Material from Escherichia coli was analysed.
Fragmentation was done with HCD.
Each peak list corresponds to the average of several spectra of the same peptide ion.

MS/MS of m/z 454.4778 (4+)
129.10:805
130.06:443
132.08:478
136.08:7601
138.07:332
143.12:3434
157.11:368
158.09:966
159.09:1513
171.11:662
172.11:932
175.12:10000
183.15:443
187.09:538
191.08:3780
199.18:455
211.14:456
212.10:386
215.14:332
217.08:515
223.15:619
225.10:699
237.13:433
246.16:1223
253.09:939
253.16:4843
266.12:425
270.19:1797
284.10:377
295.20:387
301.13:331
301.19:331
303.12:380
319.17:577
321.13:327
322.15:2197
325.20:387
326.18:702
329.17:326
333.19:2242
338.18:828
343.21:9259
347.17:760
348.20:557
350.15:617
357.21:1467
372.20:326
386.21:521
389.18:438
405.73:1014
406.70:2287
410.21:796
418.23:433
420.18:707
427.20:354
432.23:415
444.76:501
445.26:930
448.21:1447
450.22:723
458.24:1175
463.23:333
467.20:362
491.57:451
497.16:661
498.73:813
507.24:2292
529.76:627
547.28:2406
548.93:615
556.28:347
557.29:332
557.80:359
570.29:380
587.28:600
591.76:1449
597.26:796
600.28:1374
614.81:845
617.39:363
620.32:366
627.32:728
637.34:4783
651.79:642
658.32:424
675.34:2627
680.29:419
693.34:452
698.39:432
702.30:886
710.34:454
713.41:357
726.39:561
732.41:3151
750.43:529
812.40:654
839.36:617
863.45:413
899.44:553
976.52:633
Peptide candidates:
* GLNREGVHLHDEDPAR | 0.99
Modifications: none | Molecular formula: C75H119N27O26 | Calculated monoisotopic mass: 1813.8820 Da | Matched intensity: 35% | Protein match: Mannosyl-3-phosphoglycerate phosphatase (yedP, P76329) | Residues: 233-248 | Organism: Escherichia coli
Annotated peaks:
- y1, 175.12
- y2, 246.16
- y3, 343.21
- y3²⁺, 172.11
- y4, 458.24
- y5, 587.28
- y6, 702.30
- y7, 839.36
- y7²⁺, 420.18
- y14³⁺, 548.93
- b2, 171.11
- b5, 570.29
- b6, 627.32
- b7, 726.39
- b8, 863.45
- b8²⁺, 432.23
- b9, 976.52
- b9³⁺, 326.18
- b10²⁺, 557.29
- b11²⁺, 614.81
- b11³⁺, 410.21
- b13³⁺, 491.57
- y1-H2O, 157.11
- y1-NH3, 158.09
- y3-H2O, 325.20
- a2, 143.12
- a7, 698.39
- prec-NH3⁴⁺, 450.22
- int HDED, 497.16
- b10²⁺ iso1, 557.80